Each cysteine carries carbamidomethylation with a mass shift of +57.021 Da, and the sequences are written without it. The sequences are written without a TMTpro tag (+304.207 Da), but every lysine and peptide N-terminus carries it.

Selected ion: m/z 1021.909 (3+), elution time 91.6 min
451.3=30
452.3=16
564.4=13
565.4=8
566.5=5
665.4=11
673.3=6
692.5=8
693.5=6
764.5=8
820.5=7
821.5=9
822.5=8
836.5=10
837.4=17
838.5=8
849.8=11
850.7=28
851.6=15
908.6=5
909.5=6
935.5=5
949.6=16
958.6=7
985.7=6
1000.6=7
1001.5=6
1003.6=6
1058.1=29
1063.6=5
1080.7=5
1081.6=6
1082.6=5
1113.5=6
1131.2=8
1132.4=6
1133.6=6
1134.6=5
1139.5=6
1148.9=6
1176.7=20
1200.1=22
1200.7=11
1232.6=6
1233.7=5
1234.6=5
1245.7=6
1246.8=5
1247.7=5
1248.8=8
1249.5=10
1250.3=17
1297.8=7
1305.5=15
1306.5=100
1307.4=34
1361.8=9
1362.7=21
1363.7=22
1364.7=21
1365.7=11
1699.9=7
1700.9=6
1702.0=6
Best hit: TTDLSIQLPSVDLEVQAGQVDVK
Confidence in the match: 0.90
Elemental formula: C122[13C]14H229N29[15N]4O45
Calculated mass: 3062.6996 Da
Intensity explained: 23%
Bonds covered: 8 of 22
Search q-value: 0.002
Taxon: Homo sapiens
Fragment annotation:
y(1)	451.3
y(3)	665.4
y(4)	764.5
y(6)	949.6
b(6)	935.5
b(7)	1063.6
b(8)	1176.7
b(15)²⁺	958.6
b(17)²⁺	1058.1
b(20)²⁺	1200.1
y(7)-NH3	1003.6
b(21)-H2O²⁺	1248.8
a(9)	1245.7

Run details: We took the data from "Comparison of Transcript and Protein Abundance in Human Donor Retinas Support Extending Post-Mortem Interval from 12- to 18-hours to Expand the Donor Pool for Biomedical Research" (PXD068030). Species sampled: Homo sapiens. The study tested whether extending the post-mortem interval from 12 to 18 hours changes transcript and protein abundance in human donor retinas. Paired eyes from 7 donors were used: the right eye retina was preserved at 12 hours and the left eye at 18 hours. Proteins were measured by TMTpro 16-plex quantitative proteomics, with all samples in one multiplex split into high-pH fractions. Recorded for this sample: material: retina (macular punch inferior to fovea); mixed in multiplex: post-mortem interval 12 h and 18 h, 7 donors; fraction: high pH fraction 27% acetonitrile. Peptides were generated by digestion with trypsin. Measured on Orbitrap Eclipse (CID). MS2 resolution: low (0.5 m/z tolerance).